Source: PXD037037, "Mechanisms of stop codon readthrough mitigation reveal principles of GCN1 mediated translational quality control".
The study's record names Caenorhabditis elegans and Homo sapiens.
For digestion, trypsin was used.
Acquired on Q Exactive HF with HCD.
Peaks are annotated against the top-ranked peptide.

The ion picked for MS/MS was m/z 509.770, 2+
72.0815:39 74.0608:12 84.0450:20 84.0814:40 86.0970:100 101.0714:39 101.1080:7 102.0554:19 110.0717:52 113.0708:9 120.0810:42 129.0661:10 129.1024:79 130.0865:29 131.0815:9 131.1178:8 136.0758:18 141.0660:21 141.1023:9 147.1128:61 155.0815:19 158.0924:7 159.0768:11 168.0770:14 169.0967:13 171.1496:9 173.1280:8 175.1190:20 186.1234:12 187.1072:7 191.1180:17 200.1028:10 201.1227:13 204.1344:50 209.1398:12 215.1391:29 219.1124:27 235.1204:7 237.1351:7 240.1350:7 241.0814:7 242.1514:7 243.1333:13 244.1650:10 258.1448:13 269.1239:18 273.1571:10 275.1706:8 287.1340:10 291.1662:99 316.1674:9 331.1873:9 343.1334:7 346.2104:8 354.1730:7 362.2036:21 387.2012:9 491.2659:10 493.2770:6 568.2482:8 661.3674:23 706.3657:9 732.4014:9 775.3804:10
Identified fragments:
y(1)	147.1128
y(2)	275.1706
y(3)	346.2104
y(4)	493.2770
y(6)	661.3674
y(6)++	331.1873
y(7)	732.4014
b(2)	159.0768
b(3)	287.1340
y(1)-H2O	129.1024
y(1)-NH3	130.0865
y(2)-NH3	258.1448
b(2)-H2O	141.0660
b(3)-H2O	269.1239
a(2)	131.0815
internal APA	240.1350
internal PAF	316.1674
internal APAF	387.2012
immonium T	74.0608
immonium Q-NH3	84.0450
immonium K-NH3	84.0814
immonium Q	101.0714
immonium K	101.1080
immonium F	120.0810
First choice: GTQAPAFAQK, probability 0.99
Molecular formula: C45H71N13O14 | Theoretical neutral mass: 1017.5243 Da | Cleavages seen: 7 of 9 | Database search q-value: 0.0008 | Protein's organism: Caenorhabditis elegans | Residues whose order the peaks leave open: G1-T2, P5-A6